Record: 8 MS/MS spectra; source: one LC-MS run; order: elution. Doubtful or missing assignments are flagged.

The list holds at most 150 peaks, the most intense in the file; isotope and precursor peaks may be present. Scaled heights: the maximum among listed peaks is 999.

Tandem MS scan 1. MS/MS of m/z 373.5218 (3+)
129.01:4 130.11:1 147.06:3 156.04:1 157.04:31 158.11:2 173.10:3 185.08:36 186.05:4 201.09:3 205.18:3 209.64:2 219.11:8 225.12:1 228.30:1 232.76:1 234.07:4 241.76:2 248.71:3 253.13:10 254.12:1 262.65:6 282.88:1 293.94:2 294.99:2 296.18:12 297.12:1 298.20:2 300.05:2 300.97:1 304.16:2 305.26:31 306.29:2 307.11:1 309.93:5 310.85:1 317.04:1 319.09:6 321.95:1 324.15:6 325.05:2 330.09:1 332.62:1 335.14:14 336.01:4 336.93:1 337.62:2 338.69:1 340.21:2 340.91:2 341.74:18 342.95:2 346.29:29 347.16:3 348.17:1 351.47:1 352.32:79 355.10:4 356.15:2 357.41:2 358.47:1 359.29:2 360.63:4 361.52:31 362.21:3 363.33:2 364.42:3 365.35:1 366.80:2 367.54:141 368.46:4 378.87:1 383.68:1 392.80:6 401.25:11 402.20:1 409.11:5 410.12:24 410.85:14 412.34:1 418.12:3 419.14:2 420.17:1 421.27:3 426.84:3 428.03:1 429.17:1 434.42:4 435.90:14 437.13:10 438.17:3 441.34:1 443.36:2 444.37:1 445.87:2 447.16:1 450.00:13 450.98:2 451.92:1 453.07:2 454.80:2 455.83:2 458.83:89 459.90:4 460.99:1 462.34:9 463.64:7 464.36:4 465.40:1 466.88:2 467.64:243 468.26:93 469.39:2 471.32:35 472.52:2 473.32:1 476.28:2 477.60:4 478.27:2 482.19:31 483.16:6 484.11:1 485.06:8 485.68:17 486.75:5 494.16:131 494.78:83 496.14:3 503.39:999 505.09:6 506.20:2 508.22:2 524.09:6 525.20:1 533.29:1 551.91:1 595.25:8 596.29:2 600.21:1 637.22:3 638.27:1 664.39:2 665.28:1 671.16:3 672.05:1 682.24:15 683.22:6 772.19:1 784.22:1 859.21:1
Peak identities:
mz,ion
157.04,a2
185.08,b2
367.54,prec-H2O(3+)
410.12,y7(2+)
458.83,y8-H2O(2+)
467.64,y8(2+)
482.19,y4
483.16,y4 13C
494.16,y9-H2O(2+)
503.39,y9(2+)
What it could be:
  IADHSLM[+15.9949]TSK (very strong)
Theoretical neutral mass: 1117.5438 Da
Error: -0.2 ppm
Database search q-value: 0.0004
Precursor neutral mass: 1117.544 Da
Cleavage: one end was not made by the enzyme

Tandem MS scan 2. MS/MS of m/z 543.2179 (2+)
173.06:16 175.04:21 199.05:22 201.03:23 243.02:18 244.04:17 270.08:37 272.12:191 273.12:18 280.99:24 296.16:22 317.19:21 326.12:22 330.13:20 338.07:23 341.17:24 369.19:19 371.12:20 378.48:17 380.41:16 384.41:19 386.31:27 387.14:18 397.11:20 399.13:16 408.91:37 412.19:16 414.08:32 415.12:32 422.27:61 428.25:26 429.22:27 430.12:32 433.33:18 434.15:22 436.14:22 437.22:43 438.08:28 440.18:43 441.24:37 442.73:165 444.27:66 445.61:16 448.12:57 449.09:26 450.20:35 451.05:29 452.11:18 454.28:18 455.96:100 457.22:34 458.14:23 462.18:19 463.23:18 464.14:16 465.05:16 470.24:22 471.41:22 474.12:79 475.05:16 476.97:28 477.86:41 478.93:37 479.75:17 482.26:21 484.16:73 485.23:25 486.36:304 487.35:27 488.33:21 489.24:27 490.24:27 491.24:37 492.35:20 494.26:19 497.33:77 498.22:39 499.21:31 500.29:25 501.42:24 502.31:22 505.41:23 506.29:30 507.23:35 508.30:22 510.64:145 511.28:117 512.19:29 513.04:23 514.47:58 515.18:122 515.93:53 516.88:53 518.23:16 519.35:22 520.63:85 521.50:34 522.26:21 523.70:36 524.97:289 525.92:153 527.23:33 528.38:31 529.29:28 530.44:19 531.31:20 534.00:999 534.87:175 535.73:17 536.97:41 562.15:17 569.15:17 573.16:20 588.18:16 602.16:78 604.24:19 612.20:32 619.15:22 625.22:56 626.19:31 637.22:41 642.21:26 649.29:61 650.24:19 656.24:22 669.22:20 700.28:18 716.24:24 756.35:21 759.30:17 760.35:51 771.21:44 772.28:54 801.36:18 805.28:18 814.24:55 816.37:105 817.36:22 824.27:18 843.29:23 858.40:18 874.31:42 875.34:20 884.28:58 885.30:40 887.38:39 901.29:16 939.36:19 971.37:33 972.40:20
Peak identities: no ion series assigned
What it could be: no confident match
Precursor neutral mass: 1084.421 Da

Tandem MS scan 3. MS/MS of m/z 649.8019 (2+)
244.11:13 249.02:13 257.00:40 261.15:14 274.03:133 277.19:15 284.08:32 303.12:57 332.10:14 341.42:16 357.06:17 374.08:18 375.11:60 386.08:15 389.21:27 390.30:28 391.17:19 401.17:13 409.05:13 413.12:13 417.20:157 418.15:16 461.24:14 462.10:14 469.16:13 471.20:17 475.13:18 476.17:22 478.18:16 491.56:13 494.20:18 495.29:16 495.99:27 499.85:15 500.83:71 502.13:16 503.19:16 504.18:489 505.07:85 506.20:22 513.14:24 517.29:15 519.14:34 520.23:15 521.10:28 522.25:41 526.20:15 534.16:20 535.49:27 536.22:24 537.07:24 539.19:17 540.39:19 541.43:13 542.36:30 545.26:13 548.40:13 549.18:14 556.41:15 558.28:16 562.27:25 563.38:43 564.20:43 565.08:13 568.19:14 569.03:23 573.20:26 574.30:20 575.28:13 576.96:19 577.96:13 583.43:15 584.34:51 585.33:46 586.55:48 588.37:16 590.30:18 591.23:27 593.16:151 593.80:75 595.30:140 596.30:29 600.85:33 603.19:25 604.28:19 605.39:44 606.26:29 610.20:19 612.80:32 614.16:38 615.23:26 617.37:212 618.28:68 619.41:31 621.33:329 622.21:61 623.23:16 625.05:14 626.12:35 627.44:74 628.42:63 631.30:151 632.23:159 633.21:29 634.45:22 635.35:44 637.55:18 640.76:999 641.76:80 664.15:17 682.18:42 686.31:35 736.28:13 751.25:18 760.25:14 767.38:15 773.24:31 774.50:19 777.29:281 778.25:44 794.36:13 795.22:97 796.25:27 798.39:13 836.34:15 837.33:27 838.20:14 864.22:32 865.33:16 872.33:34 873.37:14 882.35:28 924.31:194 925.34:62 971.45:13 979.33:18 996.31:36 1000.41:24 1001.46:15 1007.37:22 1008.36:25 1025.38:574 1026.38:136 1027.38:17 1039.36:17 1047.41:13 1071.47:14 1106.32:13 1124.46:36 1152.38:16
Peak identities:
mz,ion
274.03,b2
303.12,y2
375.11,b3
417.20,y3
418.15,y3 13C
504.18,y4
505.07,y4 13C
522.25,b4
593.16,y9(2+)
617.37,y5
618.28,y5 13C
640.76,prec-H2O(2+)
682.18,b5
777.29,y6
778.25,y6 13C
795.22,b6
796.25,b6 13C
864.22,b7-H2O
865.33,b7-H2O 13C
882.35,b7
924.31,y7
925.34,y7 13C
996.31,b8
1007.37,y8-H2O
1008.36,y8-NH3
1025.38,y8
1026.38,y8 13C
1124.46,b9
What it could be:
  IC[+57.0215]TFC[+57.0215]LSNQR (very strong)
Theoretical neutral mass: 1297.5907 Da
Error: -1.1 ppm
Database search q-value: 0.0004
Precursor neutral mass: 1297.589 Da
Cleavage: one end was not made by the enzyme

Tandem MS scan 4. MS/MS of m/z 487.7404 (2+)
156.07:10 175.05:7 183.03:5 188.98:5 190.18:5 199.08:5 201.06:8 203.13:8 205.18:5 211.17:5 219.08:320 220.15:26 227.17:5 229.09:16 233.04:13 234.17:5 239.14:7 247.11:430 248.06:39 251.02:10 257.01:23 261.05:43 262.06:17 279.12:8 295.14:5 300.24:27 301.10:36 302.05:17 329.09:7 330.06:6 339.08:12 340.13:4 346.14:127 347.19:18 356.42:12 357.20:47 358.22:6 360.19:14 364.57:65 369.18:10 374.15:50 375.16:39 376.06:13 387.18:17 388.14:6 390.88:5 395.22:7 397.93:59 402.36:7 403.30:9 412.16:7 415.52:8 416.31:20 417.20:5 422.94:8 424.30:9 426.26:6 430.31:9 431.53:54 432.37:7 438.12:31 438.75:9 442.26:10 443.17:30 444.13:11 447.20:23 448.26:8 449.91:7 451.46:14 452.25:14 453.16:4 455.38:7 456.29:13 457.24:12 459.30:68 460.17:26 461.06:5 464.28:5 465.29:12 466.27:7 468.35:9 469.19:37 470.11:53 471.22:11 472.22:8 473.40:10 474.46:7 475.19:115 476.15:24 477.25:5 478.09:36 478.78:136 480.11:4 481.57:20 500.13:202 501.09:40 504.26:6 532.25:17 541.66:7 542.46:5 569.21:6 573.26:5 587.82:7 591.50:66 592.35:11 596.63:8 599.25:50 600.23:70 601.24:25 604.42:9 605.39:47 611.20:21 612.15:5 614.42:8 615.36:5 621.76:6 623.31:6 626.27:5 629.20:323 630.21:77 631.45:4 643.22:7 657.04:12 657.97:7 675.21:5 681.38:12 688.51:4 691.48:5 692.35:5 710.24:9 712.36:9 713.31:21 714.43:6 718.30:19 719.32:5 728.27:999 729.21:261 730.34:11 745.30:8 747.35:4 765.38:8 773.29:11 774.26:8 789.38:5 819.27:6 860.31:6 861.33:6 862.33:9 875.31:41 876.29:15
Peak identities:
mz,ion
219.08,a2
247.11,b2
257.01,y2
346.14,b3
364.57,y6(2+)
438.12,y7(2+)
443.17,y3
444.13,y3 13C
447.20,a4
475.19,b4
476.15,b4 13C
478.78,prec-H2O(2+)
500.13,y4
501.09,y4 13C
611.20,y5-H2O
612.15,y5-H2O 13C
629.20,y5
630.21,y5 13C
728.27,y6
729.21,y6 13C
875.31,y7
876.29,y7 13C
What it could be:
  VFVEGWTH (very strong)
Theoretical neutral mass: 973.4658 Da
Error: +0.5 ppm
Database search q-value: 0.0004
Precursor neutral mass: 973.466 Da
Cleavage: one end was not made by the enzyme

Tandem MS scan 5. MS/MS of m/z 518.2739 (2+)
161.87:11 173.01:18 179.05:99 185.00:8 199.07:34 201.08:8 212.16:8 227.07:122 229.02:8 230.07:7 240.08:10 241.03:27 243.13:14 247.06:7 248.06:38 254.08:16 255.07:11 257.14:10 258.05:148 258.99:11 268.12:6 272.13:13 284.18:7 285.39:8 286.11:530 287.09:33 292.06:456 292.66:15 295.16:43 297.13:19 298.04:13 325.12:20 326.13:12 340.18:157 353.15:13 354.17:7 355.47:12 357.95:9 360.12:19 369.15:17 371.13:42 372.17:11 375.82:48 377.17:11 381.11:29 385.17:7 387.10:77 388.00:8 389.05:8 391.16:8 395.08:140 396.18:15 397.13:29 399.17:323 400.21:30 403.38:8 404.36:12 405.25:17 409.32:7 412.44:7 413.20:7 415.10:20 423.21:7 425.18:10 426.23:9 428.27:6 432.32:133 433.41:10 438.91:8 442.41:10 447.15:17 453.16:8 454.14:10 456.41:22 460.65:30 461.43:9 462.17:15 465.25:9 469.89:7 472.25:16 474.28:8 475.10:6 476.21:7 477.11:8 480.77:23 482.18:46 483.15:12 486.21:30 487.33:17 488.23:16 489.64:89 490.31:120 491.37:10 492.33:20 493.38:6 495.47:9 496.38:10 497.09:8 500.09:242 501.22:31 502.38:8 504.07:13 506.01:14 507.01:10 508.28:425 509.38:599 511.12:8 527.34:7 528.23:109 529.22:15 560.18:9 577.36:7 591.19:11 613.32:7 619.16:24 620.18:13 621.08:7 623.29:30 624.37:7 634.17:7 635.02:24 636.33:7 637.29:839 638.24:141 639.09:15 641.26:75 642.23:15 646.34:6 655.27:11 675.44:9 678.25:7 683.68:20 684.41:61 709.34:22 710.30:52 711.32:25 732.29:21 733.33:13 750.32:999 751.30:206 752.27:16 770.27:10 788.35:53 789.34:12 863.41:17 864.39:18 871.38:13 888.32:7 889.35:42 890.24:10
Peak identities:
mz,ion
248.06,y2
258.05,a3
286.11,b3
375.82,y6(2+)
381.11,b4-H2O
395.08,y3
396.18,y3 13C
399.17,b4
400.21,b4 13C
432.32,y7(2+)
490.31,y4-H2O
491.37,y4-H2O 13C
508.28,y4
509.38,prec-H2O(2+)
528.23,b5
529.22,b5 13C
623.29,b6-H2O
624.37,b6-H2O 13C
637.29,y5
638.24,y5 13C
641.26,b6
642.23,b6 13C
732.29,y6-H2O
750.32,y6
751.30,y6 13C
788.35,b7
789.34,b7 13C
889.35,b8
890.24,b8 13C
What it could be:
  DGLLEIM[+15.9949]TK (very strong)
Theoretical neutral mass: 1034.5318 Da
Error: +1.4 ppm
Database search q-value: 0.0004
Precursor neutral mass: 1034.533 Da
Cleavage: one end was not made by the enzyme

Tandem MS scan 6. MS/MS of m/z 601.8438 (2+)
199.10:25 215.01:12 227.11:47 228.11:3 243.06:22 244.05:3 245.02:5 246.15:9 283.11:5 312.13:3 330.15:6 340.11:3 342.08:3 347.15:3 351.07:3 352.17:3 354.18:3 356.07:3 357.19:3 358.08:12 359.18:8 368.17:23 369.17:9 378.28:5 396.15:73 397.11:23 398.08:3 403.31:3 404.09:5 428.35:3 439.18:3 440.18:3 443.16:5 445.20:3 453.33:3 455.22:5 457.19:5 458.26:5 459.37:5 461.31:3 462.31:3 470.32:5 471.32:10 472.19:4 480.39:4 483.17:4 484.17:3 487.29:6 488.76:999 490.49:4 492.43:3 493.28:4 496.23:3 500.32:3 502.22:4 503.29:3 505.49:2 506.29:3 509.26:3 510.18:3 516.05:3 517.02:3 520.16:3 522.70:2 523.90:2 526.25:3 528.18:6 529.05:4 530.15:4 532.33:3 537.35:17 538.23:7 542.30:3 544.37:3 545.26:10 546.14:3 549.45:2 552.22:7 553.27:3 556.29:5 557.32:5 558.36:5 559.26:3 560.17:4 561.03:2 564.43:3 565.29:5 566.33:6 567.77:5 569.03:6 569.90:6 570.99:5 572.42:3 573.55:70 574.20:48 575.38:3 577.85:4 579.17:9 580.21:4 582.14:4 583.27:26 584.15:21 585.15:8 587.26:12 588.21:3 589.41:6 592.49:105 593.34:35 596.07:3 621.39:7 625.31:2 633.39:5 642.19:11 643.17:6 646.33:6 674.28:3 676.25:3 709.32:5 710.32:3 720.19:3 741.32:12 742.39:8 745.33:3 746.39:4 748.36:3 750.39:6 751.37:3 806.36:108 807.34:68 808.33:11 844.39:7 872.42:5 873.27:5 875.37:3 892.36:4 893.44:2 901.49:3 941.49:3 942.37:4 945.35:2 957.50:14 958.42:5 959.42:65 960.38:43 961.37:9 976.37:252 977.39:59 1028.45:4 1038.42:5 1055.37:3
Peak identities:
mz,ion
199.10,a2
227.11,b2
488.76,y8(2+)
592.49,prec-H2O(2+)
959.42,y8-NH3
960.38,y8-NH3 13C
976.37,y8
977.39,y8 13C
What it could be:
  IIPEEYVLAR (very weak)
Precursor neutral mass: 1201.673 Da

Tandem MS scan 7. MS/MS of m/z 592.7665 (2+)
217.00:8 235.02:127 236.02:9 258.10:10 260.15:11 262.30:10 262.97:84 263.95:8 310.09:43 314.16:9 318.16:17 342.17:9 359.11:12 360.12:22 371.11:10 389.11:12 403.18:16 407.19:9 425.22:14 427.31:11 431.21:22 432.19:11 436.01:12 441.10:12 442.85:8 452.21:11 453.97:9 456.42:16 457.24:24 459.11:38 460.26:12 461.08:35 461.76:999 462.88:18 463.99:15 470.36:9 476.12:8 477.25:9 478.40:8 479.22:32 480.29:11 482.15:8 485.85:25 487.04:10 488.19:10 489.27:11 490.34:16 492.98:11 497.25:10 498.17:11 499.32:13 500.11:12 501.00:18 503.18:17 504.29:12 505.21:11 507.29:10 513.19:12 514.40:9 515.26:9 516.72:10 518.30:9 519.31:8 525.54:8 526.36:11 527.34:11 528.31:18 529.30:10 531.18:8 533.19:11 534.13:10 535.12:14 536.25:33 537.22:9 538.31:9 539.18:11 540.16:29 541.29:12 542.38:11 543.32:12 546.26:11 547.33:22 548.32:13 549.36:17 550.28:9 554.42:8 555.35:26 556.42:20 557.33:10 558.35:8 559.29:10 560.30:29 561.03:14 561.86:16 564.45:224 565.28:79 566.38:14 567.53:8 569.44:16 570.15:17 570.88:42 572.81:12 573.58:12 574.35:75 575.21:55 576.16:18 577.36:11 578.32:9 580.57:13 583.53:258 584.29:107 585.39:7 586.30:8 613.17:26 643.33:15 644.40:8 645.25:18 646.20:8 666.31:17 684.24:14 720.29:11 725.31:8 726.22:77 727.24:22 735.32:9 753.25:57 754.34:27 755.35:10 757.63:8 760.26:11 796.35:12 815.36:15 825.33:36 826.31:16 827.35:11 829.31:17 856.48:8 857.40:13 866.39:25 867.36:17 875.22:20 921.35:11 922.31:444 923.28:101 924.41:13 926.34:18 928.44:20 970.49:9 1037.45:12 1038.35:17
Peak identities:
mz,ion
235.02,a2
262.97,b2
310.09,y2
360.12,b3
431.21,a4
459.11,b4
460.26,b4 13C
461.76,y7(2+)
540.16,y4
541.29,y4 13C
583.53,prec-H2O(2+)
726.22,y5
727.24,y5 13C
825.33,y6
826.31,y6 13C
922.31,y7
923.28,y7 13C
What it could be:
  DFPVWDDYK (very strong)
Theoretical neutral mass: 1183.5186 Da
Error: -0.1 ppm
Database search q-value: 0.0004
Precursor neutral mass: 1183.518 Da
Cleavage: one end was not made by the enzyme

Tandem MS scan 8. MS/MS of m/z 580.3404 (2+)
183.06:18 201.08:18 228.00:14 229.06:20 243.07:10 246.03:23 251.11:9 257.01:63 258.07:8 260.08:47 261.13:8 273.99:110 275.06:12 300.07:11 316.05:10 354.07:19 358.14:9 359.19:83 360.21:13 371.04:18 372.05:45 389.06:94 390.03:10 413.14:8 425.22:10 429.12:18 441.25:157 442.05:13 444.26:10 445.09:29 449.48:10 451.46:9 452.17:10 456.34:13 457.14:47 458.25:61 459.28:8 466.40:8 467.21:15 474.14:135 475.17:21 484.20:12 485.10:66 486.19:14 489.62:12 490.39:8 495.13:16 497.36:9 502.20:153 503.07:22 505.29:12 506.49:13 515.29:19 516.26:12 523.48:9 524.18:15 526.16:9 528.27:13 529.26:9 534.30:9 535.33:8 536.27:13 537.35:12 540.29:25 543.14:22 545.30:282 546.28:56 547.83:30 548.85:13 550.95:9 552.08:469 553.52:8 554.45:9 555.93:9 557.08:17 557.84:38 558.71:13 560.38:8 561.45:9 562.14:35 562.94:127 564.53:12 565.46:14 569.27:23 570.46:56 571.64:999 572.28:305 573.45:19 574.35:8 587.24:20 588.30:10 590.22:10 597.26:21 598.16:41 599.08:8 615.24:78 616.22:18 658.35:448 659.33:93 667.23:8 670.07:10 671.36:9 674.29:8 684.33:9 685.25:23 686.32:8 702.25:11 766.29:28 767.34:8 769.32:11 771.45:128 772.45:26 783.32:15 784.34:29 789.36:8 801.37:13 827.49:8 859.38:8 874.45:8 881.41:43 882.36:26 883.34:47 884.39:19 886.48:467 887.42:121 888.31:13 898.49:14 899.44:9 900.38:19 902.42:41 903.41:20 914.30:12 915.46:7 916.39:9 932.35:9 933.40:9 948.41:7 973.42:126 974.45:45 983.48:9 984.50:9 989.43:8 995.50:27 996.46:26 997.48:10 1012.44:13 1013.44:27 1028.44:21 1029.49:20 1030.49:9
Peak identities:
mz,ion
246.03,a2
260.08,y2
273.99,b2
359.19,y3
360.21,y3 13C
389.06,b3
390.03,b3 13C
441.25,y4-NH3
442.05,y4-NH3 13C
458.25,y4
459.28,y4 13C
474.14,a4
502.20,b4
503.07,b4 13C
545.30,y5
546.28,y5 13C
571.64,prec-H2O(2+)
572.28,prec-NH3(2+)
587.24,a5
597.26,b5-H2O
615.24,b5
616.22,b5 13C
658.35,y6
659.33,y6 13C
771.45,y7
772.45,y7 13C
886.48,y8
887.42,y8 13C
973.42,y9
974.45,y9 13C
995.50,b9-H2O
1013.44,b9
What it could be:
  WSDIISVVIK (very strong)
Theoretical neutral mass: 1158.6649 Da
Error: +1.2 ppm
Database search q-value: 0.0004
Precursor neutral mass: 1158.666 Da
Cleavage: one end was not made by the enzyme

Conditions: Synthetic tryptic peptides representing human proteins were made in pools of about 1,000 peptides and measured by LC-MS/MS. Runs differ by peptide pool and by fragmentation method (HCD, CID, ETD, EThCD), to build a spectral library for deep-learning spectrum prediction. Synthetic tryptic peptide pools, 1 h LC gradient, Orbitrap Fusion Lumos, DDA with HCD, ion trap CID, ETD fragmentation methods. Sample conditions: run type: standard; material: synthetic tryptic peptide pool. Which fragmentation method? CID. Expect fragment mass errors of up to 0.5 m/z. The sample consists of synthetic peptides.